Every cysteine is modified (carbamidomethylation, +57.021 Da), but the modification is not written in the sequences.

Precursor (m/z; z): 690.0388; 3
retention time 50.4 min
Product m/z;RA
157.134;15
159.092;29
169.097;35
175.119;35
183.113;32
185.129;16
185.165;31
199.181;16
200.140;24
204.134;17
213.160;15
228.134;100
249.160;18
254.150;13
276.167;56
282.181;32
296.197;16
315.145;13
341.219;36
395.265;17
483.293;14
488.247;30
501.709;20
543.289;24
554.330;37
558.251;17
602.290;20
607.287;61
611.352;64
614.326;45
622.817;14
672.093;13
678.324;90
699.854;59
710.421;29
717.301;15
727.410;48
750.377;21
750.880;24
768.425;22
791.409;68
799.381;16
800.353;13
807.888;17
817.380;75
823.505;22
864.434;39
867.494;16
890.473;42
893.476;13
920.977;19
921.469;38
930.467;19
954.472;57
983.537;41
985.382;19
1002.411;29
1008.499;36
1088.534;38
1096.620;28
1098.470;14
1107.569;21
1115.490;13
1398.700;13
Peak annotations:
175.119 y1
276.167 y2
488.247 y4
602.290 y5
817.380 y7
930.467 y8
1088.534 y10
213.160 b2
341.219 b3
483.293 b5
768.425 b8
867.494 b9
800.353 y7-NH3
185.165 a2
Suggested sequence: LVQAAVEGVIGTIQSNPDTR
Posterior probability: 99%
Chemical formula: C88H150N26O31 | Calculated monoisotopic mass: 2067.0960 Da | Precursor mass error: -0.7 ppm | Cleavages seen: 12 of 19 | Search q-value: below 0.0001 | Precursor neutral mass: 2067.095 Da | Residues the ladder does not order: L1-V2, V6-G8, G11-T12, Q14-S15, P17-D18

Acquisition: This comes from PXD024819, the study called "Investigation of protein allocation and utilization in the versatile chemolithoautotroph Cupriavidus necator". The sample was taken from Cupriavidus necator H16. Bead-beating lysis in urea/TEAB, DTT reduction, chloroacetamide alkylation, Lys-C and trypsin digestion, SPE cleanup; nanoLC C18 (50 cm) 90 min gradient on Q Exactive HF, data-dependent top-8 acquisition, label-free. Conditions of this sample: strain: H16 (DSM 428); genome: GCA_000009285.2; material: whole cells; setting: chemostat steady state; medium: minimal medium, ammonium limitation (fructose carbon source); dilution rate: 0.25 per hour. The peptides result from digestion with trypsin. Fragmentation by HCD; spectra measured on Q Exactive HF.